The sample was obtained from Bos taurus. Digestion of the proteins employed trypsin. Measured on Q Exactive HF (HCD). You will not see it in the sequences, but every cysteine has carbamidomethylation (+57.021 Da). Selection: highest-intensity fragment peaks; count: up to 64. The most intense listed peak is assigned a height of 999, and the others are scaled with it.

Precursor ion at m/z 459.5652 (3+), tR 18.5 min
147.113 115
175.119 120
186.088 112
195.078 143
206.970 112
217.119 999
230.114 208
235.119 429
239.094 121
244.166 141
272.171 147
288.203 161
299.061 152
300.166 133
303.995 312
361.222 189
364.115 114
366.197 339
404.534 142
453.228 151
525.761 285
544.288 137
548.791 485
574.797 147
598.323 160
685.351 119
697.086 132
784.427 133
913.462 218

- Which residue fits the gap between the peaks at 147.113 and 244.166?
  The separation is 97.053, consistent with proline (P) at residue mass 97.053.

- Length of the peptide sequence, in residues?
  It contains 12 residues.

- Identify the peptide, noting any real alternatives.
  TQPHEVSPEQPK - near certain

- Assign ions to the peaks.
  147.113	y1
230.114	b2
244.166	y2
525.761	y9²⁺
598.323	y5
685.351	y6
784.427	y7
913.462	y8

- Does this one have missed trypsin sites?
  Zero missed sites.

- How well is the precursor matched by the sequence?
  Calculated m/z 459.5650 implies an error of +0.4 ppm.